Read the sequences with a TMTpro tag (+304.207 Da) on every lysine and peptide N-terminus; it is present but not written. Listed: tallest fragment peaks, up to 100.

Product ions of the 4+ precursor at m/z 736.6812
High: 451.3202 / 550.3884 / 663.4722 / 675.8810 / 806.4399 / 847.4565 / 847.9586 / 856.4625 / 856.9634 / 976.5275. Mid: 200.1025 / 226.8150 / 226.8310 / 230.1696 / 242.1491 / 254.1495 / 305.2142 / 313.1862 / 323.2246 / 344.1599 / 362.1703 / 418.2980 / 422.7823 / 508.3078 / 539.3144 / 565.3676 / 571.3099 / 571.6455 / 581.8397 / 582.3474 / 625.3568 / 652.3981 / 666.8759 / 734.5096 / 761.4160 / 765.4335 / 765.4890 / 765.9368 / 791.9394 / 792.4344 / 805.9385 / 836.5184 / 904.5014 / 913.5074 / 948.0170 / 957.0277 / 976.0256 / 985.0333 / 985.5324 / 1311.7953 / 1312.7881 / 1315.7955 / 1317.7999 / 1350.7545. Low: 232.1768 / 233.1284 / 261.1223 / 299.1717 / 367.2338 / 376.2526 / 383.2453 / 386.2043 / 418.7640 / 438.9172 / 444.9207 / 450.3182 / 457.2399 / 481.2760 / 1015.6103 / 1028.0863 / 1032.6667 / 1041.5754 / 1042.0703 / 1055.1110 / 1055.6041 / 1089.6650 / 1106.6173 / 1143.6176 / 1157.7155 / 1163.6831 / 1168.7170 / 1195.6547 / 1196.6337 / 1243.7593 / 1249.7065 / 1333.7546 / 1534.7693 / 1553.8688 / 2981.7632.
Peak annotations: 451.32: y1, 675.88: b6²⁺, 550.39: y2, 847.96: b9-H2O²⁺ 13C, 856.96: b9²⁺ 13C, 806.44: b8²⁺ 13C, 847.46: b9-H2O²⁺, 856.46: b9²⁺, 663.47: y3, 976.53: b12-NH3²⁺, 734.51: y4, 666.88: b6-H2O²⁺, 805.94: b8²⁺, 508.31: b3²⁺, 344.16: int TPY-H2O, 976.03: b12-H2O²⁺, 625.36: b5²⁺, 985.03: b12²⁺, 305.21: cleaved tag, 1350.75: b6, 362.17: int TPY, 581.84: b4²⁺, 200.10: int QA, 313.19: int IQA, 242.15: int IQ, 1042.07: b13²⁺ 13C, 233.13: int PY-CO, 261.12: int PY, 299.17: int GIQ, 1015.61: b3, 386.20: int SGIQ, 1249.71: b5, 1041.58: b13²⁺, 1032.67: y7
Top candidate: KYDFSTPYTISGIQALVK, 99%
PTMs: only the fixed ones; Chemical formula: C119[13C]21H222N24[15N]6O37; Monoisotopic mass: 2942.6939 Da; Precursor error: +0.6 ppm; Backbone bonds with an ion: 13 of 17; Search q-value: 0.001; Observed mass: 2942.696 Da; Order not fixed by the main ion series: K1-D3, P7-Y8, I10-S11

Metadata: The proteins had been digested by trypsin. Spectrometer: Orbitrap Fusion Lumos.